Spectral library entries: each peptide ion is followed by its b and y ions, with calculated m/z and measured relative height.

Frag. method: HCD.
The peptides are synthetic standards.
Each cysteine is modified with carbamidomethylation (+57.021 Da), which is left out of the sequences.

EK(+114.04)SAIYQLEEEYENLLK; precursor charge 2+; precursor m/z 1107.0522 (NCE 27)
```
mz[1570.764]=100 <y12>
mz[1166.558]=52 <y9>
mz[1279.642]=52 <y10>
mz[1407.700]=45 <y11>
mz[372.188]=40 <b2>
mz[643.341]=37 <b5>
mz[1841.917]=27 <y15>
mz[1683.848]=25 <y13>
mz[1037.515]=24 <y8>
mz[806.404]=21 <b6>
mz[779.430]=20 <y6>
mz[459.220]=19 <b3>
mz[908.472]=16 <y7>
mz[934.463]=16 <b7>
mz[1047.547]=16 <b8>
mz[487.324]=15 <y4>
mz[616.366]=15 <y5>
mz[260.197]=11 <y2>
mz[530.257]=11 <b4>
mz[1754.885]=11 <y14>
mz[1176.589]=8 <b9>
mz[977.457]=7 <b15 2+>
mz[1042.531]=7 <y16 2+>
mz[147.113]=6 <y1>
mz[1305.632]=6 <b10>
mz[373.281]=5 <y3>
mz[1434.675]=5 <b11>
mz[524.277]=3 <b8 2+>
mz[920.915]=3 <b14 2+>
mz[1597.738]=3 <b12>
mz[1034.000]=2 <b16 2+>
mz[1726.781]=2 <b13>
```

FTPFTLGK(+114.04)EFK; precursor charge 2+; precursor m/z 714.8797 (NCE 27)
```
mz[590.822]=100 <y9 2+>
mz[1180.636]=22 <y9>
mz[936.515]=15 <y7>
mz[722.383]=11 <y5>
mz[249.123]=7 <b2>
mz[835.467]=7 <y6>
mz[1083.583]=6 <y8>
mz[641.346]=5 <y10 2+>
mz[346.176]=4 <b3>
mz[147.113]=2 <y1>
mz[294.181]=2 <y2>
mz[423.224]=1 <y3>
mz[542.295]=1 <y8 2+>
mz[665.362]=1 <y4>
```

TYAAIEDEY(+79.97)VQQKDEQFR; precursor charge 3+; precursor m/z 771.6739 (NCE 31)
```
mz[265.118]=100 <b2>
mz[1024.952]=95 <y16 2+>
mz[336.155]=88 <b3>
mz[832.851]=77 <y12 2+>
mz[953.915]=75 <y14 2+>
mz[897.373]=74 <y13 2+>
mz[989.433]=72 <y15 2+>
mz[1078.528]=45 <y8>
mz[694.315]=42 <y5>
mz[822.410]=37 <y6>
mz[407.193]=35 <b4>
mz[950.469]=35 <y7>
mz[775.338]=34 <y11 2+>
mz[579.289]=33 <y4>
mz[710.816]=24 <y10 2+>
mz[1177.596]=22 <y9>
mz[450.246]=15 <y3>
mz[175.119]=12 <y1>
mz[322.187]=11 <y2>
mz[589.302]=8 <y9 2+>
mz[1420.626]=8 <y10>
mz[520.277]=2 <b5>
mz[649.319]=2 <b6>
mz[1106.483]=2 <y17 2+>
mz[1549.668]=2 <y11>
```

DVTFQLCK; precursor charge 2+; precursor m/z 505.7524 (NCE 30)
```
mz[796.402]=100 <y6>
mz[695.354]=35 <y5>
mz[307.143]=34 <y2>
mz[215.103]=32 <b2>
mz[147.113]=31 <y1>
mz[548.286]=29 <y4>
mz[420.228]=20 <y3>
mz[316.150]=9 <b3>
mz[398.705]=8 <y6 2+>
```

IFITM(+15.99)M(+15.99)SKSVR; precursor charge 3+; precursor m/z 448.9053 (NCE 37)
```
mz[576.346]=100 <y5>
mz[175.119]=73 <y1>
mz[361.219]=61 <y3>
mz[261.160]=59 <b2>
mz[486.236]=52 <y8 2+>
mz[489.314]=41 <y4>
mz[723.382]=39 <y6>
mz[435.712]=25 <y7 2+>
mz[362.195]=22 <y6 2+>
mz[274.187]=14 <y2>
mz[542.778]=9 <y9 2+>
mz[971.465]=9 <y8>
mz[870.417]=8 <y7>
mz[288.677]=6 <y5 2+>
mz[616.312]=2 <y10 2+>
```